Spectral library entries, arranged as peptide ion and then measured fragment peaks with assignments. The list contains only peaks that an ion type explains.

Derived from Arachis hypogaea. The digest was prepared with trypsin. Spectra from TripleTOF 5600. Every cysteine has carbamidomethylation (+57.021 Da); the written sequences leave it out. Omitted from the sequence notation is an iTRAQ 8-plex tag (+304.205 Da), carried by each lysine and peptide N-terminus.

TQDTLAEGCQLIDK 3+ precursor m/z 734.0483
451.321, 8205 "y1"
566.342, 9773 "y2"
649.346, 5470 "b3"
679.432, 5459 "y3"
732.392, 5007 "b4-H2O"
750.392, 7063 "b4"
792.505, 6998 "y4"
863.495, 5047 "b5"
934.526, 9999 "b6"
Confidence in the match: 99%

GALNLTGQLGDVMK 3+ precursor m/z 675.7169
186.087, 958 "int(GQ)"
228.135, 789 "int(LN)"
286.137, 577 "int(LGD)"
287.134, 820 "int(TGQ)"
305.212, 1044 "intact tag"
362.232, 2771 "b1"
405.276, 1000 "a2"
433.271, 5312 "b2"
451.319, 5248 "y1"
518.360, 676 "a3"
546.346, 2712 "b3"
582.357, 3459 "y2"
660.394, 9999 "b4"
681.416, 718 "y3"
773.474, 2993 "b5"
853.469, 2033 "y5"
874.525, 1943 "b6"
1059.621, 1597 "b8"
Confidence in the match: 99%